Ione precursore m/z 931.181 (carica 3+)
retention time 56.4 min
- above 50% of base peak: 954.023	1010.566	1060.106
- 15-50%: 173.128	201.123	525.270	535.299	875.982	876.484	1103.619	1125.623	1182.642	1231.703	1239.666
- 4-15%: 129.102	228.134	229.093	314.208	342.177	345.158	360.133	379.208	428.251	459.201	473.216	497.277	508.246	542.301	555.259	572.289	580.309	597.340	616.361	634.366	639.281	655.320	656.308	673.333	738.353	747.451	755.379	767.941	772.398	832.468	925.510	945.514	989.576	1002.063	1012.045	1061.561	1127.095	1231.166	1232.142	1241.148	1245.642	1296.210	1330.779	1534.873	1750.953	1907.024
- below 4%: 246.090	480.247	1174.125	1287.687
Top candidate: SLLNNMVIGVSEGFVKNLEIVGVGFR
Probability: 99%
Mods: none
Calculated mass: 2790.5102 Da
Bond coverage: 20 of 25
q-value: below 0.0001
Organism: Akkermansia muciniphila
Peaks accounted for: y19++ = 1010.566, y18++ = 954.023, y20++ = 1060.106, a2 = 173.128, b2 = 201.123, y8 = 876.484, y23++ = 1239.666, y16++ = 875.982, y11 = 1231.703, y10 = 1103.619, y21++ = 1125.623, y22++ = 1182.642, b5-NH3 = 525.270, y5 = 535.299, y7 = 747.451, y6 = 634.366, b6-NH3 = 656.308, NNM internal = 360.133, y17++ = 925.510, y12 = 1330.779, y3 = 379.208, b6 = 673.333, NN internal = 229.093, b3 = 314.208, y24++ = 1296.210, y14++ = 767.941, NNMV internal = 459.201, LNN internal = 342.177, y9 = 989.576, LN internal = 228.134, y14 = 1534.873, b7-NH3 = 755.379, y16 = 1750.953, LNNM internal = 473.216, y11++ = 616.361, b4 = 428.251, NMV internal = 345.158, y19-NH3++ = 1002.063, b6-H2O = 655.320, y18 = 1907.024, y15++ = 832.468, y18-NH3++ = 945.514, b7 = 772.398, y24-NH3++ = 1287.687, NM internal = 246.090, y22-NH3++ = 1174.125

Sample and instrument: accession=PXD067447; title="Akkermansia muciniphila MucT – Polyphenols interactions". The analysed material came from Akkermansia muciniphila ATCC BAA-835. Sample conditions: strain: MucT (ATCC BAA-835); material: cells; medium: basal medium; treatment: vehicle control; time: 21 h. The digest was prepared with trypsin. How were the spectra acquired? On Orbitrap Exploris 480, using HCD.